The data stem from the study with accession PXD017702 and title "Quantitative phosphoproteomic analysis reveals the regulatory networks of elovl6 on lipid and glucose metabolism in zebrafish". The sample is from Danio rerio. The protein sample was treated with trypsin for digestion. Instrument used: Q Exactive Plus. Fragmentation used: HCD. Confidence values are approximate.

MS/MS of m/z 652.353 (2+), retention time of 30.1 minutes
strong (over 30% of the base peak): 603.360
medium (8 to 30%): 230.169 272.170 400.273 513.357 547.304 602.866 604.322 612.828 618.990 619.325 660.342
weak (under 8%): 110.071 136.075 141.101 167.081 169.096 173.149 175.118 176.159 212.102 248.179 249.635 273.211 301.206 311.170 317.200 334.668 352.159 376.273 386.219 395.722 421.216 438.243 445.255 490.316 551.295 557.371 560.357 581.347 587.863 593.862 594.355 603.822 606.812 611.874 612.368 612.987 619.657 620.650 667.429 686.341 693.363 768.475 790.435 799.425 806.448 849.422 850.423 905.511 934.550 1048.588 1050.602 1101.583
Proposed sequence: (tmt)-AVLPGTPS(ph)PR, secure
PTMs: a TMT 6/10/11-plex tag on the N-terminus and phosphorylation on S8; Formula: C52[13C]4H96N14[15N]O18P; Explained intensity: 46%; Backbone bonds with an ion: 7 of 9; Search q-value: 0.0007; Stretches of unproven order: P4-G5, P7-S8
Peak identities:
- y1, 175.118
- y2, 272.170
- b1, 301.206
- b2, 400.273
- b3, 513.357
- b5, 667.429
- b6, 768.475
- y4-H3PO4, 438.243
- y7-H3PO4, 693.363
- y8-H3PO4, 806.448
- y9-H3PO4, 905.511
- b8-H3PO4, 934.550
- a1, 273.211
- parent-H3PO4++, 603.360
- tag ion, 230.169